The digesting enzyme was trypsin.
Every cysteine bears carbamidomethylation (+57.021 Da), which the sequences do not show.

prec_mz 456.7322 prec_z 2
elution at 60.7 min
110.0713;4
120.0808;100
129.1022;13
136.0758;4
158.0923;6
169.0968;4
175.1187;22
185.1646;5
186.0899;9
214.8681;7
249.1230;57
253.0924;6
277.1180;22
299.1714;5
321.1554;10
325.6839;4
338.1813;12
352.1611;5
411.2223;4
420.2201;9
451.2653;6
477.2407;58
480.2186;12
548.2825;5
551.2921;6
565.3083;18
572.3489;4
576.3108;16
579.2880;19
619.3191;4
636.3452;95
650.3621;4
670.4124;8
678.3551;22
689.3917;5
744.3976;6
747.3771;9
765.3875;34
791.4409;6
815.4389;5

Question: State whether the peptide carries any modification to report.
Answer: No, there is none to report.

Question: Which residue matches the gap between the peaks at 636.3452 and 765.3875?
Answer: Gap: 129.0423 | Match: glutamate (E) | Residue mass: 129.0426

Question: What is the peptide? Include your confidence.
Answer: {"FEANIYR": 0.99}

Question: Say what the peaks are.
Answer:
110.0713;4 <unassigned>
120.0808;100 <Imm-F>
129.1022;13 <unassigned>
136.0758;4 <Imm-Y>
158.0923;6 <y1-17>
169.0968;4 <unassigned>
175.1187;22 <y1>
185.1646;5 <unassigned>
186.0899;9 <unassigned>
214.8681;7 <unassigned>
249.1230;57 <a2>
253.0924;6 <unassigned>
277.1180;22 <b2>
299.1714;5 <int. ANI>
321.1554;10 <y2-17>
325.6839;4 <unassigned>
338.1813;12 <y2>
352.1611;5 <unassigned>
411.2223;4 <unassigned>
420.2201;9 <unassigned>
451.2653;6 <y3>
477.2407;58 <unassigned>
480.2186;12 <unassigned>
548.2825;5 <y4-17>
551.2921;6 <unassigned>
565.3083;18 <y4>
572.3489;4 <unassigned>
576.3108;16 <unassigned>
579.2880;19 <unassigned>
619.3191;4 <y5-17>
636.3452;95 <y5>
650.3621;4 <unassigned>
670.4124;8 <unassigned>
678.3551;22 <unassigned>
689.3917;5 <unassigned>
744.3976;6 <unassigned>
747.3771;9 <y6-18>
765.3875;34 <y6>
791.4409;6 <unassigned>
815.4389;5 <unassigned>

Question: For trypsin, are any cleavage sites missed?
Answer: None present.

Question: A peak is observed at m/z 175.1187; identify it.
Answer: The peak at m/z 175.1187 belongs to y1, i.e. the last residue (R), charge 1+.